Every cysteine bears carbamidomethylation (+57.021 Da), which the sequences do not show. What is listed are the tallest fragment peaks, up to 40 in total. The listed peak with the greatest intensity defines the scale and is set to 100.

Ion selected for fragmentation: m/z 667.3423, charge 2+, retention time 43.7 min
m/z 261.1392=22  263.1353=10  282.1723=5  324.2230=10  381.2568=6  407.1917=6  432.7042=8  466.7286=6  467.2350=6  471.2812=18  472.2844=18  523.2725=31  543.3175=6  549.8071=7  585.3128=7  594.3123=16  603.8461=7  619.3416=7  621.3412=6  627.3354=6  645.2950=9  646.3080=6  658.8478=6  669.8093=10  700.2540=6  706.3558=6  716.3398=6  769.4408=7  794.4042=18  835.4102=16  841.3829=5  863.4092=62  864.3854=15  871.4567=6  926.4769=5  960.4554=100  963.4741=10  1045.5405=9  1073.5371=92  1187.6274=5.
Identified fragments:
y4+	471.2812
b5+	645.2950
a7+	835.4102
b7+	863.4092
b8+	960.4554
a9+	1045.5405
b9+	1073.5371
Hits: {"FEDRPFAPIIE": "likely"}
Neutral mass: 1332.670 Da

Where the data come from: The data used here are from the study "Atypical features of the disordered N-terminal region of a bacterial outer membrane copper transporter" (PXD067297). Derived from Caulobacter vibrioides NA1000. Recorded for this sample: strain: NA1000; medium: PYE. The sample was digested using trypsin. Instrument | timsTOF Pro.